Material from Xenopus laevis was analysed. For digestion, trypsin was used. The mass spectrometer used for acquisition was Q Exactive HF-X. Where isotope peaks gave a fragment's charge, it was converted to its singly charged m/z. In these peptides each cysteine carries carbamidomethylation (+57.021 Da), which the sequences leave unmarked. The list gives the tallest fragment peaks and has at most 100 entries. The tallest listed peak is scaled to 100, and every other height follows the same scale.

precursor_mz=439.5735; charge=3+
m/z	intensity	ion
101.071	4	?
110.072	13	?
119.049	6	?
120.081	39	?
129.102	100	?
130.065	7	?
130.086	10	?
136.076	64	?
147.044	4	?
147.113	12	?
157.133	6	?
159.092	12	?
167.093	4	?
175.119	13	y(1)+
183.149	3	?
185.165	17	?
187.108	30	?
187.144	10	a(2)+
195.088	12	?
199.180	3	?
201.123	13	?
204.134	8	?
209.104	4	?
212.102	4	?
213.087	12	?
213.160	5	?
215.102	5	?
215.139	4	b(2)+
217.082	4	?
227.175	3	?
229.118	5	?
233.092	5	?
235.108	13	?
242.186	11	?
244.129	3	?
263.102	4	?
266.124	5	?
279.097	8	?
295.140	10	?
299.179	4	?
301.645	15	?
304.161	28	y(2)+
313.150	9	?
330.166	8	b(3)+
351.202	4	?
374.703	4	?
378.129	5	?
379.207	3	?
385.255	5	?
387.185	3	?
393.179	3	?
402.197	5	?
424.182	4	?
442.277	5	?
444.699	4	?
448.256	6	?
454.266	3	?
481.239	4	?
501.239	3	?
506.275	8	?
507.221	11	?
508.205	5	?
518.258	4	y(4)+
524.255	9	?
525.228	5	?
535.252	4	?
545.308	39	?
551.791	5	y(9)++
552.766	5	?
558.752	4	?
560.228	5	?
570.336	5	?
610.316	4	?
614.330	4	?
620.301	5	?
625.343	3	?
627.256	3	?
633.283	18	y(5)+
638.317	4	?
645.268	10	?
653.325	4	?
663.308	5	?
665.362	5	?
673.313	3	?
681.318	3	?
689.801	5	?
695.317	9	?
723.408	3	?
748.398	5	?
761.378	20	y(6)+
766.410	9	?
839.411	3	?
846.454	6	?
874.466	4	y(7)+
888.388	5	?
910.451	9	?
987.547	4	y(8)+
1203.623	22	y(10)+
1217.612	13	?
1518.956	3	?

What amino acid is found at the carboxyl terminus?
R, arginine.

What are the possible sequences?
ITDLLKDVDER
Match probability: 99%
Close rivals: nothing close

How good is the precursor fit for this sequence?
The m/z should be 439.5734 in theory, so the error is +0.2 ppm.

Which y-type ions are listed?
y1, y2, y4, y5, y6, y7, y8, y9 and y10.

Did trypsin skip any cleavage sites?
Yes: after K6 (1 in all).